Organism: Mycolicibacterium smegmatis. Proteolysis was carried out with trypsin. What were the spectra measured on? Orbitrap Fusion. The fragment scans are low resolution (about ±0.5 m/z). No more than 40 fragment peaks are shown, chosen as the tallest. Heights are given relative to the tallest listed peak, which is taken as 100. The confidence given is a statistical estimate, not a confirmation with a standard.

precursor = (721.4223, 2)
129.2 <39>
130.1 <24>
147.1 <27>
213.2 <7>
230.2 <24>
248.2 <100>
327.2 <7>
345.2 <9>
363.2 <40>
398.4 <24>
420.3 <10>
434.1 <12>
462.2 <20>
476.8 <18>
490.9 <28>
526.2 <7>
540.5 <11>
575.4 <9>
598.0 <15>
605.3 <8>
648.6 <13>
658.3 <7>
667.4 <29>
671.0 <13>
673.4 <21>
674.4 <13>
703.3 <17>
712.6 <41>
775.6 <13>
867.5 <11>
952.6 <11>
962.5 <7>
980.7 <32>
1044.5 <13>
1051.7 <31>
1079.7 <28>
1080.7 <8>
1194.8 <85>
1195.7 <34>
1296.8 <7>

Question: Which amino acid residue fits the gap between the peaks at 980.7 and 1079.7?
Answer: Observed difference: 99.0. Matching residue: valine (V). Residue mass: 99.1.

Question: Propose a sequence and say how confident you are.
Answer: KLRPGDSLLVDTK
Confidence: 0.99

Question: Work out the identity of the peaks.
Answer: {"129.2": "y1-H2O", "147.1": "y1", "230.2": "y2-H2O", "248.2": "y2", "345.2": "y3-H2O or y6 2+", "363.2": "y3", "398.4": "b3", "462.2": "y4", "490.9": "b9 2+", "540.5": "b10 2+", "575.4": "y5", "598.0": "b11 2+", "648.6": "b12 2+ or y12-H2O 2+", "667.4": "b6", "712.6": "precursor-H2O 2+", "775.6": "y7", "867.5": "b8", "952.6": "a9", "962.5": "b9-H2O", "980.7": "b9", "1044.5": "y10", "1079.7": "b10", "1080.7": "b10 isotope", "1194.8": "b11", "1195.7": "b11 isotope", "1296.8": "y12-NH3"}

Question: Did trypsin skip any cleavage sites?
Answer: Total missed: 1 (after K1).

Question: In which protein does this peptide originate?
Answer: Proteasome-associated ATPase (mpa, A0QZ54), residues 217 to 229.

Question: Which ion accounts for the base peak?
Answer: m/z: 248.2 | Ion: y2 | Description: the last 2 residues (TK), charge 1+